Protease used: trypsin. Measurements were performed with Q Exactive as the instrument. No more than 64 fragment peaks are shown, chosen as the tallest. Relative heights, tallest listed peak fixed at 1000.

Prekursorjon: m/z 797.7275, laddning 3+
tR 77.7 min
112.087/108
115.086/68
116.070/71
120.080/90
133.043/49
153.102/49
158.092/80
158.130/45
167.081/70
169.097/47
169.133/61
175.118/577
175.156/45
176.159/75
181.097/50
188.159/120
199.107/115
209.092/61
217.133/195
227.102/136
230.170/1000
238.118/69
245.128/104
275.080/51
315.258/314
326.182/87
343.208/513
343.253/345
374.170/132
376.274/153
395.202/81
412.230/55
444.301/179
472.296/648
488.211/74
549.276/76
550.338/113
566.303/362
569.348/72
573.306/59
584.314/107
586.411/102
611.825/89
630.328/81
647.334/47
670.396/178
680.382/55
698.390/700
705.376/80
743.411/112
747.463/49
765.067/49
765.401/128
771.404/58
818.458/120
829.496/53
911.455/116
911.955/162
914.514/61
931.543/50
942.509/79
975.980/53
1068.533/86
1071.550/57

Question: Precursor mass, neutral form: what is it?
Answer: (m/z − 1.00728) × 3 = 2390.161 Da.

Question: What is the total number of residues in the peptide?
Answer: Number of residues: 18.

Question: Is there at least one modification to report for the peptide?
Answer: Yes, the peptide carries a TMT 6/10/11-plex tag on the N-terminus, carbamidomethylation on C9 and phosphorylation on S15.

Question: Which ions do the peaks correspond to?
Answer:
y1 +R 175.118
y3 +PA 343.208
b1 +(tmt)-I 343.253
b2 +E 472.296
b3 +P 569.348
b4 +E 698.390
b6 +PF 942.509
b7 +E 1071.550
y1-NH3 158.092
y3-NH3 326.182
y4-H3PO4 412.230
y6-H3PO4 566.303
y11-H3PO4^2+ 611.825
y16-H3PO4^2+ 911.455
y17-H3PO4^2+ 975.980
b4-H2O 680.382
a1 315.258
a2 444.301
a4 670.396
a6 914.514
precursor-H3PO4^3+ 765.067
int PA 169.097
int EP-CO 199.107
int EP-H2O 209.092
int PF-CO 217.133
int EP 227.102
int PF 245.128
int NC(cam) 275.080
int EPF 374.170
int PFEN 488.211
imm R-NH3 112.087
imm F 120.080
imm C(cam) 133.043
intact tag 230.170
precursor-H3PO4^3+ M+1 765.401
y16-H3PO4^2+ M+1 911.955

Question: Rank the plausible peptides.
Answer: (tmt)-IEPEPFENC(cam)LLRPGS(ph)PAR
Assignment confidence: 99%
Other candidates: none close

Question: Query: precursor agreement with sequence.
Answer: A theoretical m/z of 797.7292 puts the error at -2.1 ppm.

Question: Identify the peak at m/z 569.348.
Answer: That peak, m/z 569.348, is b3: the first 3 residues (IEP), charge 1+.